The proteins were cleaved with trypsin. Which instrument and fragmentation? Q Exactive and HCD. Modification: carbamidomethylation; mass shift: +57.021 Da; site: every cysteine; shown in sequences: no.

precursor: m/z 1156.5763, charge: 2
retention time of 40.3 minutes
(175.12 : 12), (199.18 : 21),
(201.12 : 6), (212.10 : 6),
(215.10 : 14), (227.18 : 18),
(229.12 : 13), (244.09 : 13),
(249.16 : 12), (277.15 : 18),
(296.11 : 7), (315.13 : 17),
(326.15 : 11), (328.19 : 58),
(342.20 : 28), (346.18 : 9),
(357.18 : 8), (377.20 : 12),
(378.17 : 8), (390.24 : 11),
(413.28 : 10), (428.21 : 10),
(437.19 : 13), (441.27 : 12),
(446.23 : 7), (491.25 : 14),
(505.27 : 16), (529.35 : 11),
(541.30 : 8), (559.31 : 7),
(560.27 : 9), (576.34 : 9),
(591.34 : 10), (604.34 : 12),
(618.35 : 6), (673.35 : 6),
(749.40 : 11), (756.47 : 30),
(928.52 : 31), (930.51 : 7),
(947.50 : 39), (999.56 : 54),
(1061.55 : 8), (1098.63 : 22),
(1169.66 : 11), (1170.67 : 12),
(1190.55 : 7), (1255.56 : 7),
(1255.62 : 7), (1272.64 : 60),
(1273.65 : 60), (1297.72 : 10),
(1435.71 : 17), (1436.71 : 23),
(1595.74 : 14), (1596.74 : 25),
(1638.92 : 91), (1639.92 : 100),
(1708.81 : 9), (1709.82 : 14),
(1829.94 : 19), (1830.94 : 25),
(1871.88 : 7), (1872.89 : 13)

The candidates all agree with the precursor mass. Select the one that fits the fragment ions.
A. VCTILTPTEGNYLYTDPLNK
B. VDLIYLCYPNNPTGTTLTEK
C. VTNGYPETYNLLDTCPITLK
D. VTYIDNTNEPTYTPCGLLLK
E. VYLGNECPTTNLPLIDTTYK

Answer: B (VDLIYLCYPNNPTGTTLTEK). Per candidate, the matched b and y ions number 0 for A, 14 for B, 2 for C, 1 for D and 0 for E.

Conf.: high
Assigned peaks:
m/z 377.20: y3
m/z 591.34: y5
m/z 749.40: y7
m/z 947.50: y9
m/z 1061.55: y10
m/z 1272.64: y12
m/z 1435.71: y13
m/z 1595.74: y14
m/z 1708.81: y15
m/z 1871.88: y16
m/z 215.10: b2
m/z 328.19: b3
m/z 441.27: b4
m/z 604.34: b5
m/z 1255.62: y12-NH3
m/z 413.28: a4
m/z 576.34: a5
m/z 326.15: int PNN
m/z 342.20: int DLI
m/z 357.18: int PTGT
m/z 390.24: int LIY
m/z 437.19: int YLC
m/z 505.27: int DLIY
m/z 1273.65: y12 M+1
m/z 1436.71: y13 M+1
m/z 1596.74: y14 M+1
m/z 1709.82: y15 M+1
m/z 1872.89: y16 M+1